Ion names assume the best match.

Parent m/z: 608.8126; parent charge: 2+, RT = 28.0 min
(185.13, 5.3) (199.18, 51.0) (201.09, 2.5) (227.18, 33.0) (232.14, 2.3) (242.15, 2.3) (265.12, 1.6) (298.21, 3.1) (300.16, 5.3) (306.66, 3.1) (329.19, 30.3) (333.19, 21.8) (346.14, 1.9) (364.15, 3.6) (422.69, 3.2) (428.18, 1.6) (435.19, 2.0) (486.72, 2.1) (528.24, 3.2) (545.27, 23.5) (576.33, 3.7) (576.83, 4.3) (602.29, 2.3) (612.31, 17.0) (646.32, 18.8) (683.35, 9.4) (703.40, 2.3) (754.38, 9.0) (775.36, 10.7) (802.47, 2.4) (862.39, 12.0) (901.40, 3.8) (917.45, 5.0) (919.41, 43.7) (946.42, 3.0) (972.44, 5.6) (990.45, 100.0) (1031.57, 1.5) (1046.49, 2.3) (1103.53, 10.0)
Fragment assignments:
* 232.14 = y2 +GR
* 333.19 = y3 +T
* 545.27 = y5 +PD
* 646.32 = y6 +T
* 775.36 = y7 +E
* 862.39 = y8 +S
* 919.41 = y9 +G
* 990.45 = y10 +A
* 1103.53 = y11 +L
* 227.18 = b2 +IL
* 298.21 = b3 +A
* 528.24 = y5-NH3
* 422.69 = y8-H2O^2+
* 901.40 = y9-H2O
* 972.44 = y10-H2O
* 486.72 = y10-H2O^2+
* 199.18 = a2
* 185.13 = LA internal
* 242.15 = LAG internal
Peptide call: ILAGSETPDTGR - 0.99
Mods: none
Calculated mass: 1215.6095 Da
Error: +0.9 ppm
Neutral mass: 1215.611 Da

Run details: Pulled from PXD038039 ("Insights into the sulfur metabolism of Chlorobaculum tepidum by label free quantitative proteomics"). In terms of species, the sample is from Chlorobaculum tepidum TLS. Recorded for this sample: material: extracellular sulfur globules; time: 40 hours post incubation. Protease: trypsin. Fragmentation = HCD.